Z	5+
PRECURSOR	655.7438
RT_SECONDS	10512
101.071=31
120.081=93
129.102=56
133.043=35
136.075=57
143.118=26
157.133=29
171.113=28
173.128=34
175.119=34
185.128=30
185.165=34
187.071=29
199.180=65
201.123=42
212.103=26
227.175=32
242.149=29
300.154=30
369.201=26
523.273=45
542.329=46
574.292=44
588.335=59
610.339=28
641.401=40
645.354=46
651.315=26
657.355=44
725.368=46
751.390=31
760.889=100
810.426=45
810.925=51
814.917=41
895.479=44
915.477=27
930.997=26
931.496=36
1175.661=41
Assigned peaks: 175.119 [y1 +R]; 369.201 [y3 +GH]; 610.339 [y5 +LQ]; 1175.661 [y10]; 588.335 [y10++]; 645.354 [y11++ +N]; 725.368 [y12++ +C[Carbamidomethyl]]; 760.889 [y13++ +A]; 810.426 [y14++ +V]; 895.479 [y16++ +GL]; 930.997 [y17++ +A]; 542.329 [b5]; 641.401 [b6 +V]; 651.315 [b13++]; 242.149 [internal-LAG]; 300.154 [internal-DAL]; 101.071 [Q immonium]; 133.043 [C(cam) immonium]; 810.925 [y14++ iso1]; 931.496 [y17++ iso1]
Peptide call: KLVNSVAGC[Carbamidomethyl]ADDALAGLVAC[Carbamidomethyl]NPNLQLLQGHR
Match confidence: fairly high
Runners-up: none
Molecular formula: C138H232N44O44S2
Theoretical neutral mass: 3273.6710 Da
Precursor error: +3.5 ppm
Backbone bonds with an ion: 13 of 30
From protein: Triokinase/FMN cyclase (TKFC, Q3LXA3)
Protein's organism: Homo sapiens
Order not fixed by the main ion series: K1-S5, A7-A13, G16-L17, P22-L26, L27-Q28, G29-H30

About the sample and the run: The sample analysed here came from Homo sapiens. Experimental condition: material: prostate tissue (FFPE radical prostatectomy); extract: whole cell protein extract, SAX fractionated; method: Super-SILAC spike-in reference, Q Exactive. The sample was digested using trypsin. The method of fragmentation was HCD.